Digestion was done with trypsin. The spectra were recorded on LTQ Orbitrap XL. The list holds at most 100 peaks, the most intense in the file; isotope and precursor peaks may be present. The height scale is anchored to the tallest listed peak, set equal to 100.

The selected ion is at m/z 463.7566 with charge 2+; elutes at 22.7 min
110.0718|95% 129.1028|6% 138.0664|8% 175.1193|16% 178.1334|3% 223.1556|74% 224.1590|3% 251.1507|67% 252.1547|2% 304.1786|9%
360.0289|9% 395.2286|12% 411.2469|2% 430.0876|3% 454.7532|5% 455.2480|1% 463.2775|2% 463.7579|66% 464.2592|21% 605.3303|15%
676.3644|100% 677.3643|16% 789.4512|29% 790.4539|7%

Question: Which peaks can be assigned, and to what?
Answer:
| m/z | ion |
|---|---|
| 175.1193 | y1 +R |
| 411.2469 | y3 +HV |
| 605.3303 | y5 +GH |
| 676.3644 | y6 +A |
| 789.4512 | y7 +L |
| 395.2286 | y7^2+ |
| 251.1507 | b2 +HL |
| 304.1786 | b3-H2O |
| 223.1556 | a2 |
| 454.7532 | prec-H2O^2+ |
| 455.2480 | prec-NH3^2+ |
| 463.7579 | prec^2+ |
| 110.0718 | Imm-H |
| 224.1590 | a2 iso1 |
| 252.1547 | b2 iso1 |
| 464.2592 | prec^2+ iso1 |
| 677.3643 | y6 iso1 |
| 790.4539 | y7 iso1 |

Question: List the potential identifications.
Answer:
1. HLAGHHVR: 0.99

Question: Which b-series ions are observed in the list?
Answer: b2.

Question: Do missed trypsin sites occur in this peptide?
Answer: None were missed.